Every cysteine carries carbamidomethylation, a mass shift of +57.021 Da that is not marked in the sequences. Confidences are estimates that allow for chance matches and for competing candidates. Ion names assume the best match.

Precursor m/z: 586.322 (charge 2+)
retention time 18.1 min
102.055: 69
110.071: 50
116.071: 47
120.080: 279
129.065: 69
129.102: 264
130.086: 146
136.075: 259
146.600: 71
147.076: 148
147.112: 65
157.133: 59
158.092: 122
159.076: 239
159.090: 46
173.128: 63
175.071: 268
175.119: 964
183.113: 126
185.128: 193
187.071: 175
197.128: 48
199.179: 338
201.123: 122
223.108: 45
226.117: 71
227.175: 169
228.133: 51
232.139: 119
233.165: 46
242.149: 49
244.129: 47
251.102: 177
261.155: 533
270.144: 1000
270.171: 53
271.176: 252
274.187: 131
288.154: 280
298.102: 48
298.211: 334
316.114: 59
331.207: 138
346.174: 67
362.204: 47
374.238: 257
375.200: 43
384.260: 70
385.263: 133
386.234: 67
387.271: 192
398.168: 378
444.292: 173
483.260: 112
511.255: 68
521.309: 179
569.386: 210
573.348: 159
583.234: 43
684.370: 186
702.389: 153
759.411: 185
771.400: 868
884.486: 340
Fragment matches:
mz,ion
120.080,imm(F)
129.102,y1-H2O
130.086,y1-NH3
136.075,imm(Y)
147.076,a2
147.112,y1
173.128,SL-CO internal
175.071,b2
183.113,SL-H2O internal
199.179,LI-CO internal
201.123,SL internal
223.108,SY-CO internal
227.175,LI internal
228.133,IN internal
244.129,y2-NH3
251.102,SY internal
261.155,y2
270.144,b3-H2O
288.154,b3
374.238,y3
375.200,FIN internal
398.168,SYF internal
511.255,ISYF internal
521.309,y4
684.370,y5
771.400,y6
884.486,y7
Ranking: {"SSLISYFINK": "high, 99%"}
Elemental formula: C55H86N12O16
Theoretical neutral mass: 1170.6285 Da
Matched intensity: 57%
Protein: WD40 repeat-containing protein (DDB_G0293070, Q54CB5)
Protein positions: 1007-1016
Species: Dictyostelium discoideum
Observed mass: 1170.629 Da

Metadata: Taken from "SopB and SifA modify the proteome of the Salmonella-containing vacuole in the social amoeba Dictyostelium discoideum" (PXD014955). Organisms in this study: Dictyostelium discoideum and Salmonella enterica subsp. enterica serovar Typhimurium str. 14028S. Sample details: fraction: gel slice 3. Proteolysis: trypsin. Instrument: Q Exactive (fragmentation by HCD).